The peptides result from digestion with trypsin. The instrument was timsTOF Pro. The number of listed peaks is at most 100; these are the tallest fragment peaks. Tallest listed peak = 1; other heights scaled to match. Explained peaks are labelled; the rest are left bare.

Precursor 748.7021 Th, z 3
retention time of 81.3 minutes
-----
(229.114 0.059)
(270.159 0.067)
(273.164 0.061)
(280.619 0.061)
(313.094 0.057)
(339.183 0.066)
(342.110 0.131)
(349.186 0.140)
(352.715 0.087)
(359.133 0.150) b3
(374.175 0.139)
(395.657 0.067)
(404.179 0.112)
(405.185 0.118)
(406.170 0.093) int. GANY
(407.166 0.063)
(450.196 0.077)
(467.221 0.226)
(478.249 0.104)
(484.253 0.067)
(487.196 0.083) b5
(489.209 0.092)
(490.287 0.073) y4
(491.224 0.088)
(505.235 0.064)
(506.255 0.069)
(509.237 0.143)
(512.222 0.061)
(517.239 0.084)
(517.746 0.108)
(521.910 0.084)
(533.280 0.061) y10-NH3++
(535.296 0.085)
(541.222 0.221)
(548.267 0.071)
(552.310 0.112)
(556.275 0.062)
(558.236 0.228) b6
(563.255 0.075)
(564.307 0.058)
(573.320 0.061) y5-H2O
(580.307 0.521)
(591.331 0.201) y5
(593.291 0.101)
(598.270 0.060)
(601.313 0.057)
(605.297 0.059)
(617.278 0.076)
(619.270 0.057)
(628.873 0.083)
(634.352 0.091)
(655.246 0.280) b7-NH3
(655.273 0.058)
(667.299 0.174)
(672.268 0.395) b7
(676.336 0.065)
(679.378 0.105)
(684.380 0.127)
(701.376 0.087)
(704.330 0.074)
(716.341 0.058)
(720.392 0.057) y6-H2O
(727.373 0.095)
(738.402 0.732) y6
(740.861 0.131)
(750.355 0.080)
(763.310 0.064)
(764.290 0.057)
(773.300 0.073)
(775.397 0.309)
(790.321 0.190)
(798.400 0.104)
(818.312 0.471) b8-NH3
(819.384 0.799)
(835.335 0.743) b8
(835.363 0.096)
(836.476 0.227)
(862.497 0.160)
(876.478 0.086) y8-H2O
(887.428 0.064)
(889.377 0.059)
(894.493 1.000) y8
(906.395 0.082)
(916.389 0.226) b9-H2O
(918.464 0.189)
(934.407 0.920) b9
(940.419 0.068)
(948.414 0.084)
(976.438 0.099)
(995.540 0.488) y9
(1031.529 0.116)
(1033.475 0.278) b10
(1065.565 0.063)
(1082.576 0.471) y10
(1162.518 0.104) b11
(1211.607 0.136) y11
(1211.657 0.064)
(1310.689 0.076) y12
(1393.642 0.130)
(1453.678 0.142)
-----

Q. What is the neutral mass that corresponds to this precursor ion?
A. (m/z − 1.00728) × 3 = 2243.084 Da.

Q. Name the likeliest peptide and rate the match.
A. WGDAGANYVVESTGVFTTIEK
Confidence in the match: confident
Close rivals: none close